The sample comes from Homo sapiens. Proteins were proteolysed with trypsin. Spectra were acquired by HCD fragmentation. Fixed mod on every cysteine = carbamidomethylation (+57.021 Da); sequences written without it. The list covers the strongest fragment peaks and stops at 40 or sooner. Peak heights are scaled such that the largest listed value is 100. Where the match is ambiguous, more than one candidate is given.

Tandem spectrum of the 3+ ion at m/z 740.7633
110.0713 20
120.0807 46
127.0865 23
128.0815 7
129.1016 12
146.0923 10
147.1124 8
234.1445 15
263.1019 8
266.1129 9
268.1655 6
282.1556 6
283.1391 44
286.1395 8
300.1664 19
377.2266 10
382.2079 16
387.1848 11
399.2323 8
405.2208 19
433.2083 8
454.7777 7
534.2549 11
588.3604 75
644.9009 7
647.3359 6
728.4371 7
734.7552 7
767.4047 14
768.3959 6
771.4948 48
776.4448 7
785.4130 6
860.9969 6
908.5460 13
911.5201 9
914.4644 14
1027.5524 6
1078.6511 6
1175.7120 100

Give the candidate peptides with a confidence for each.
[Carbamyl]-QKVTGLDFIPGLHPILTLSK - almost certain, 99%

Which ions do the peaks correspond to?
ion	m/z
y1 +K	147.1124
y2 +S	234.1445
y7	771.4948
y8 +H	908.5460
y8^2+	454.7777
y10 +GL	1078.6511
y11 +P	1175.7120
y11^2+	588.3604
y12^2+ +I	644.9009
y16^2+	860.9969
y17^2+ +T	911.5201
b2 +[Carbamyl]-QK	300.1664
b3 +V	399.2323
b7	785.4130
y1-H2O	129.1016
b2-H2O	282.1556
b2-NH3	283.1391
b3-NH3	382.2079
b7-H2O	767.4047
b7-NH3	768.3959
b8-H2O	914.4644
b9-H2O	1027.5524
p-H2O^3+	734.7552
int. DF	263.1019
int. IPG	268.1655
int. GLD	286.1395
int. TGLD	387.1848
int. PGLH	405.2208
int. GLDF	433.2083
imm H	110.0713
imm F	120.0807

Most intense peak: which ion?
At m/z 1175.7120 the ion is y11, which denotes the last 11 residues (PGLHPILTLSK), charge 1+.

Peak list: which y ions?
y1, y2, y7, y8, y10, y11, y12, y16 and y17.

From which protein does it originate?
Leptin (LEP, P41159), residues 55 to 74.